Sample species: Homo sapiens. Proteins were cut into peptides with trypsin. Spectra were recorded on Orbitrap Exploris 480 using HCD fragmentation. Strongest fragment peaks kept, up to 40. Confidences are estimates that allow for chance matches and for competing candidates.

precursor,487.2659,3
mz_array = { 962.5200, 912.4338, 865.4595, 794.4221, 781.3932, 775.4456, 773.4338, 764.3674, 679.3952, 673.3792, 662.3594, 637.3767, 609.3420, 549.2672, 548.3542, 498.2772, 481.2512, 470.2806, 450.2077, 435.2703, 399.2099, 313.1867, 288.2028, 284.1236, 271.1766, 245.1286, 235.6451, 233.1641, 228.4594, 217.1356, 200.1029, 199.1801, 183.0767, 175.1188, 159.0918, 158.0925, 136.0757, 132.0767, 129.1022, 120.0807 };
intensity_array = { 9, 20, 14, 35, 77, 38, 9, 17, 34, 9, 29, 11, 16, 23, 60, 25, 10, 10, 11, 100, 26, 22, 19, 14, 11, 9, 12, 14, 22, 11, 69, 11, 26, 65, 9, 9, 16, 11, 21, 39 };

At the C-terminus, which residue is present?
Arginine (R).

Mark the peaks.
ion	m/z
y1 +R	175.1188
y2 +L	288.2028
y3 +F	435.2703
y4 +I	548.3542
y5 +M	679.3952
y6 +D	794.4221
y7 +A	865.4595
y8 +P	962.5200
y10++ +RV	609.3420
y11++ +Q	673.3792
b3 +NQR	399.2099
b4 +V	498.2772
b7 +PAD	781.3932
b8 +M	912.4338
y1-NH3	158.0925
y2-NH3	271.1766
b4-NH3	481.2512
b7-NH3	764.3674
a4	470.2806
PAD internal	284.1236
Imm-F	120.0807

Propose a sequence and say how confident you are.
NQRVPADMIFLR - very strong

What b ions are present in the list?
b3, b4, b7 and b8.